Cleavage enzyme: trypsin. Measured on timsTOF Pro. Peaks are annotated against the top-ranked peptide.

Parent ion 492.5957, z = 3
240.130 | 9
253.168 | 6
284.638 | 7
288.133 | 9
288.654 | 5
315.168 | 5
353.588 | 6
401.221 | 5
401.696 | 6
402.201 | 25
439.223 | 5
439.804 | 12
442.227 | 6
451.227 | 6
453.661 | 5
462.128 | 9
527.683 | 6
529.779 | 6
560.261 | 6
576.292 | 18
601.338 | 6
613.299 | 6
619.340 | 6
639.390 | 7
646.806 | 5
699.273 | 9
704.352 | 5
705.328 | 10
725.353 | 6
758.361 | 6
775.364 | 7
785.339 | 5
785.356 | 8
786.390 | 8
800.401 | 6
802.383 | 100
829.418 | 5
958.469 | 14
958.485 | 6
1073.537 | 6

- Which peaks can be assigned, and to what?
  b4-H2O 401.221, y6++ 401.696, y3 439.223, y7-H2O++ 442.227, y7++ 451.227, y4 576.292, y5 705.328, y6-NH3 785.356, y6 802.383, y8 958.469

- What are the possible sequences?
  LFGTVGVPEHTYR
Confidence in the match: 99%